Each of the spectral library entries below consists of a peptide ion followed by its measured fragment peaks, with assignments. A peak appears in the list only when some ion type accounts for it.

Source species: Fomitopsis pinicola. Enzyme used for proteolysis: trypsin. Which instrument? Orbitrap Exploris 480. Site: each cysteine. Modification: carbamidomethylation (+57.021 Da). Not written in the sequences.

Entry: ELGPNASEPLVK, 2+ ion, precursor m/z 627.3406
[127.086 36] internal-GP-CO
[129.102 34] y1-H2O
[130.086 22] y1-NH3
[147.112 51] y1
[155.082 25] internal-GP
[211.144 19] internal-PL
[212.103 28] internal-PN
[215.138 91] a2
[225.123 40] b2-H2O
[243.135 16] b2
[246.182 23] y2
[269.126 26] internal-GPN
[340.163 13] internal-GPNA
[456.318 100] y4
[469.252 18] y9-NH3++
[477.768 58] y9++
[493.236 15] b5-H2O
[497.764 15] y10-NH3++
[506.274 12] y10++
[564.278 21] b6-H2O
[585.365 18] y5
[672.393 71] y6
[743.432 42] y7
[840.454 18] y8-NH3
[857.475 59] y8
[1011.548 51] y10
Match probability: 99%

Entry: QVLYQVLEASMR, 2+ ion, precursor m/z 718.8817
[136.075 76] immonium Y
[175.120 33] y1
[200.139 100] a2
[228.135 78] b2
[323.209 25] b3-H2O
[706.355 58] y6
[710.382 39] precursor-NH3++
[805.425 58] y7
[933.474 84] y8
[1096.543 85] y9
[1209.636 88] y10
Match probability: 99%

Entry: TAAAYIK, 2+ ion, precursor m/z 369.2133
[129.102 24] y1-H2O
[130.086 13] y1-NH3
[136.075 75] immonium Y
[143.082 7] internal-AA
[145.097 100] a2
[147.113 24] y1
[173.092 47] b2
[235.110 8] internal-AY
[260.198 22] y2
[306.144 33] internal-AAY
[423.261 12] y3
[494.299 13] y4
[565.335 41] y5
[636.371 15] y6
Match probability: 99%